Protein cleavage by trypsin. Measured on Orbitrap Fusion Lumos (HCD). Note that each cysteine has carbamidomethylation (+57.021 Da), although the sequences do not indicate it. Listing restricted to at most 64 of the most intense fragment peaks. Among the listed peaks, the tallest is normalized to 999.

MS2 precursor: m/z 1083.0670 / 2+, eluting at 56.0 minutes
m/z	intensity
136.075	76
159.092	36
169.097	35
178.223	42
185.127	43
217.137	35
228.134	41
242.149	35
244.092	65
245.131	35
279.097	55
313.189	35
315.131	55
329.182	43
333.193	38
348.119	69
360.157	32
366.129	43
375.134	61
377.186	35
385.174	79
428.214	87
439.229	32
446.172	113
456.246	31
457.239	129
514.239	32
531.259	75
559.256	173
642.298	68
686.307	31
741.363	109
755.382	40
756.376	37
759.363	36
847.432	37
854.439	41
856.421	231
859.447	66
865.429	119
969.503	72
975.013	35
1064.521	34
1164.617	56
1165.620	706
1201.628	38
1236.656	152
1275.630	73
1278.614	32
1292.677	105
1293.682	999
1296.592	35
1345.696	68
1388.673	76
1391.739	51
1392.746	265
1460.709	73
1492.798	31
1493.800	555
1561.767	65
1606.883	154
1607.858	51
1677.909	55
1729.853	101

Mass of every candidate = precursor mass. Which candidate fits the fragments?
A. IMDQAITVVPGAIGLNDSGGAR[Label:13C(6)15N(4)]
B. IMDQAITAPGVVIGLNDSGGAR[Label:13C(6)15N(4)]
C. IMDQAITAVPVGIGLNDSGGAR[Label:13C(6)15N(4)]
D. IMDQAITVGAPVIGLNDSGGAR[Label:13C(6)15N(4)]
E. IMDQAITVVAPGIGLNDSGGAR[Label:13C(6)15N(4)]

Selected: D, IMDQAITVGAPVIGLNDSGGAR[Label:13C(6)15N(4)]. Matches (b and y ions) = 14 for A, 13 for B, 13 for C, 16 for D and 14 for E.

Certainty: secure
Peak annotations:
| m/z | ion |
|---|---|
| 169.097 | internal AP |
| 185.127 | y1 |
| 217.137 | a2 |
| 228.134 | internal LN |
| 244.092 | internal DQ |
| 245.131 | b2 |
| 313.189 | y3 |
| 315.131 | internal DQA |
| 329.182 | internal TVGA |
| 360.157 | b3 |
| 375.134 | internal MDQ |
| 428.214 | internal DQAI |
| 439.229 | y5-H2O |
| 446.172 | internal MDQA |
| 457.239 | y5 |
| 531.259 | a5 |
| 559.256 | b5 |
| 686.307 | y7 |
| 755.382 | b7-H2O |
| 854.439 | b8-H2O |
| 856.421 | y9 |
| 969.503 | y10 |
| 1165.620 | y12 |
| 1236.656 | y13 |
| 1292.677 | b13-NH3 |
| 1293.682 | y14 |
| 1392.746 | y15 |
| 1493.800 | y16 |
| 1606.883 | y17 |
| 1677.909 | y18 |